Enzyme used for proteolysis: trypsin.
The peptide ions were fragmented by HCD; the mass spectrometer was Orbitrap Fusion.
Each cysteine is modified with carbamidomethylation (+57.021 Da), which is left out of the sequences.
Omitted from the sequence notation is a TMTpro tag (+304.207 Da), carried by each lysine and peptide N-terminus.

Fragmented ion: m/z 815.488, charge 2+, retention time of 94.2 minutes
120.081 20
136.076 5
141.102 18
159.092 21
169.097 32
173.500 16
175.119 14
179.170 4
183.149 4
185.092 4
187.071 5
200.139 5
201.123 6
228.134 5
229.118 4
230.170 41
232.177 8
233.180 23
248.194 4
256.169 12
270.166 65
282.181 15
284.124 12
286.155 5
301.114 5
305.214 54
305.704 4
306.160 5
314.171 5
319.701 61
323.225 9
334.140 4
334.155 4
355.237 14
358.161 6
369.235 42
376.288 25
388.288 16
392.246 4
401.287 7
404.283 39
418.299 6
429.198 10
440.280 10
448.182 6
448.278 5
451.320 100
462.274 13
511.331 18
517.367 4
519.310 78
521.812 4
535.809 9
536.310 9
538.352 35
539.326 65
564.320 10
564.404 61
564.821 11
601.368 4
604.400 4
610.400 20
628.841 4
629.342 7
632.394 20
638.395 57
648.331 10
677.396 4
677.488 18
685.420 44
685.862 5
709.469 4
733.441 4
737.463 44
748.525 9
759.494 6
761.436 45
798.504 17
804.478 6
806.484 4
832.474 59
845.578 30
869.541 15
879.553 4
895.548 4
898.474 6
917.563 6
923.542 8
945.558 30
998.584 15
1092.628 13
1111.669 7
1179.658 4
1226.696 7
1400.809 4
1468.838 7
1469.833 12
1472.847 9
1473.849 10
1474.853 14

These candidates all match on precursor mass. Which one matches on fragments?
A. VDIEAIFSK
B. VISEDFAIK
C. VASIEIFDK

A
Matched b and y fragment ions: 16 for A, 8 for B and 6 for C.

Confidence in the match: 99%
What each peak is:
y1 451.32
y2 538.35
y3 685.42
y4 798.50
y5 869.54
y6 998.58
y7 1111.67
y8 1226.70
b1 404.28
b2 519.31
b3 632.39
b4 761.44
b5 832.47
b6 945.56
b7 1092.63
b8 1179.66
a1 376.29
a3 604.40
a4 733.44
a5 804.48
a6 917.56
precursor-H2O²⁺ 806.48
int IEA 314.17
int DIE 358.16
int DIEA 429.20
imm(F) 120.08
intact tag 305.21